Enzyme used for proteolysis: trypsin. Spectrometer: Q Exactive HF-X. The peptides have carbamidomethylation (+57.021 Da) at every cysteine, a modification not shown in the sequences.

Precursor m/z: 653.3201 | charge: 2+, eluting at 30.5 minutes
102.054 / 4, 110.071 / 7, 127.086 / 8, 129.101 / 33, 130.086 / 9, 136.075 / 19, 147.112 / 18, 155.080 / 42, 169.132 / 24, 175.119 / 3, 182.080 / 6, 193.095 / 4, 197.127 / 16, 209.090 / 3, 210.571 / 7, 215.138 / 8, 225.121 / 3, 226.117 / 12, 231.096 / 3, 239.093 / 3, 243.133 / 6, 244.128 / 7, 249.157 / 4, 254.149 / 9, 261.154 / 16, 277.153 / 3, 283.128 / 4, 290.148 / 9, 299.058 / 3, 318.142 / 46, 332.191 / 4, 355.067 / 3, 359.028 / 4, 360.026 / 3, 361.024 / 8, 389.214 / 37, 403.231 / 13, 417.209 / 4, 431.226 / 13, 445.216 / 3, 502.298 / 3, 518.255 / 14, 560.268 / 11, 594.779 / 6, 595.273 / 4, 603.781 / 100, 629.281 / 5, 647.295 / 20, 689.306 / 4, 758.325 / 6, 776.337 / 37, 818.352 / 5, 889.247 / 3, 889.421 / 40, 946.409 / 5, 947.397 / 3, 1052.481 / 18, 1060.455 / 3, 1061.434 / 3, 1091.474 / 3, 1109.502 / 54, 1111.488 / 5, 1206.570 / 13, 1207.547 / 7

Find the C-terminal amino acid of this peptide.
Lysine [K].

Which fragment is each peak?
147.112 [y1 +K]; 261.154 [y2 +N]; 332.191 [y3 +A]; 389.214 [y4 +G]; 518.255 [y5 +E]; 647.295 [y6 +E]; 776.337 [y7 +E]; 889.421 [y8 +L]; 445.216 [y8++]; 1052.481 [y9 +Y]; 1109.502 [y10 +G]; 603.781 [y11++ +P]; 197.127 [b2 +VP]; 254.149 [b3 +G]; 417.209 [b4 +Y]; 129.101 [y1-H2O]; 130.086 [y1-NH3]; 244.128 [y2-NH3]; 629.281 [y6-H2O]; 758.325 [y7-H2O]; 594.779 [y11-H2O++]; 595.273 [y11-NH3++]; 169.132 [a2]; 127.086 [PG-CO internal]; 155.080 [PG internal]; 215.138 [LE-CO internal]; 225.121 [LE-H2O internal]; 243.133 [LE internal]; 249.157 [YL-CO internal]; 277.153 [YL internal]; 318.142 [PGY internal]; 431.226 [PGYL internal]; 560.268 [PGYLE internal]; 689.306 [PGYLEE internal]; 102.054 [E immonium]; 136.075 [Y immonium]

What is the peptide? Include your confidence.
VPGYLEEEGANK
Probability: 0.99

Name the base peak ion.
The peak at m/z 603.781 comes from y11++, that is, the last 11 residues (PGYLEEEGANK), charge 2+.